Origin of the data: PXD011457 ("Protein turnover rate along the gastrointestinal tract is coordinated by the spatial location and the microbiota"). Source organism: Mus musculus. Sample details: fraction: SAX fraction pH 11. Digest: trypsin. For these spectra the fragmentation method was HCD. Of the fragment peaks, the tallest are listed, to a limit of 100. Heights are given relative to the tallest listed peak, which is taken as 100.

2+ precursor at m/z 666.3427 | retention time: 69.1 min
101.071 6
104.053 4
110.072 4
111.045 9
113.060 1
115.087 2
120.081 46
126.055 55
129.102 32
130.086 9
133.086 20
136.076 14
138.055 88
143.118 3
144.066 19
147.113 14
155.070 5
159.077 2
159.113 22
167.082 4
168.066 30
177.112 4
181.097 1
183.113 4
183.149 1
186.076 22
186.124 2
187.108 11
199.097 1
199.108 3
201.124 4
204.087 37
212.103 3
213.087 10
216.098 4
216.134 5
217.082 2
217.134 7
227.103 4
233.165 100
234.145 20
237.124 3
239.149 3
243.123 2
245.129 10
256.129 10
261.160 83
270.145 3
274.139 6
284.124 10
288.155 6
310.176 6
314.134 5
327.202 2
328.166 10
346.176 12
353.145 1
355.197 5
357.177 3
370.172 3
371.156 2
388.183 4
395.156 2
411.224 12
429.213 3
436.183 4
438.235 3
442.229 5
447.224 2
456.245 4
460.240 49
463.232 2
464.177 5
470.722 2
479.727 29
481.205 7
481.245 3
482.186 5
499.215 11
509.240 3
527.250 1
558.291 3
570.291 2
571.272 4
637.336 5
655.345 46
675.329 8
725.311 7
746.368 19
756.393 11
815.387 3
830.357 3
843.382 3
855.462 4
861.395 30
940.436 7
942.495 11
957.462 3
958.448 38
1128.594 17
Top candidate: SVSVTPFTYK with O-linked sugar of composition HexNAc1 (+203.079 Da); the site is not settled, strong
Measured neutral mass: 1330.671 Da
Explained peaks: y1 at 147.113; y2 at 310.176; y3 at 411.224; y4 at 558.291; y5 at 655.345; y6 at 756.393; y7 at 855.462; y8 at 942.495; b2 at 187.108; b3 at 274.139; y1-18 at 129.102; y1-17 at 130.086; y5-18 at 637.336; y8-17^2 at 463.232; b3-18 at 256.129; b4-18 at 355.197; b5-18 at 456.245; a2 at 159.113; HexNAc fragment at 138.055; HexNAc fragment at 144.066; HexNAc-2H2O at 168.066; HexNAc-H2O at 186.076; HexNAc at 204.087; Y0 at 1128.594; int(SVT-18) at 270.145; int(SVT) at 288.155; int(TPF-18) at 328.166; int(TPF) at 346.176; int(TPFT) at 447.224; int(PFTY) at 509.240; imm(F) at 120.081; imm(Y) at 136.076